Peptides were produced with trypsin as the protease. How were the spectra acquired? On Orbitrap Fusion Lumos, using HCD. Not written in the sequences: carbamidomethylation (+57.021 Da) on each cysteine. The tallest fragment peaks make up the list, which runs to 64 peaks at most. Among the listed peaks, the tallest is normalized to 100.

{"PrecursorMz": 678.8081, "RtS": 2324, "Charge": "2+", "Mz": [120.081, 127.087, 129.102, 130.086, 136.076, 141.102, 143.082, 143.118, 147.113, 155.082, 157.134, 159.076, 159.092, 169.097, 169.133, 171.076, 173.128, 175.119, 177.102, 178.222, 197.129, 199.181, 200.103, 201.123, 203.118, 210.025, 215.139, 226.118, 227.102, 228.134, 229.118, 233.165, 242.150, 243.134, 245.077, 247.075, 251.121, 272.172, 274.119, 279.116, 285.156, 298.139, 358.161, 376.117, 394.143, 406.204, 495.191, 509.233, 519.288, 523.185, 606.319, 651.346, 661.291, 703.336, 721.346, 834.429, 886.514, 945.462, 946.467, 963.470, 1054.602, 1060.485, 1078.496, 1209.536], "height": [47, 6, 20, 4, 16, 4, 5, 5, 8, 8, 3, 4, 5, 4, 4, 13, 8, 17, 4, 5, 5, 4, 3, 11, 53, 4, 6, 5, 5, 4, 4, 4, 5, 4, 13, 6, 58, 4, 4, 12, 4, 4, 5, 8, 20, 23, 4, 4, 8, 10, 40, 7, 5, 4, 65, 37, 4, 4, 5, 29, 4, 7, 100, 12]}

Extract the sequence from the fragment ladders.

The neutral mass of the precursor (m/z 678.8081, 2+) is 1355.602 Da.

y series, read from the C-terminus, starting from water plus a proton (19.018):
y1 175.119: +156.101 = R
y(n) 406.204: +231.085 = a gap consistent with A + C(+57.02)
y(n) 519.288: +113.084 = L/I
y(n) 606.319: +87.031 = S
y(n) 721.346: +115.027 = D
y(n) 834.429: +113.083 = L/I
y(n) 963.470: +129.041 = E
y(n) 1078.496: +115.026 = D
y(n) 1209.536: +131.040 = M
Last y -> MH+ (whole peptide): 147.07 = F

b ladder as read from the N-terminus, with a proton (1.007) as the base:
b2 279.116: +278.109 = a gap consistent with D + Y, or F + M
b3 394.143: +115.027 = D
b4 523.185: +129.042 = E

These singly charged ions give only part of the sequence: FMDELDSL[gap 231.085]R. Leu and Ile weigh the same, so both are written L.

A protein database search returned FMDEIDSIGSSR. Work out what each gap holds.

GSS accounts for the 231.085 gap (calc. 231.086).
Total: 1355.603 Da calculated, 1355.602 Da from the precursor.

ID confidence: 0.99
Labelled peaks: 120.08 is immonium F | 173.13 is internal-SI-CO | 175.12 is y1+ | 201.12 is internal-SI | 215.14 is internal-EI-CO | 229.12 is internal-ID | 243.13 is internal-EI | 245.08 is internal-DE | 247.08 is internal-MD | 251.12 is a2+ | 279.12 is b2+ | 358.16 is internal-DEI | 376.12 is internal-MDE | 394.14 is b3+ | 406.20 is y4+ | 495.19 is a4+ | 519.29 is y5+ | 523.19 is b4+ | 606.32 is y6+ | 703.34 is y7-H2O+ | 721.35 is y7+ | 834.43 is y8+ | 945.46 is y9-H2O+ | 946.47 is y9-H2O+ isotope | 963.47 is y9+ | 1060.49 is y10-H2O+ | 1078.50 is y10+ | 1209.54 is y11+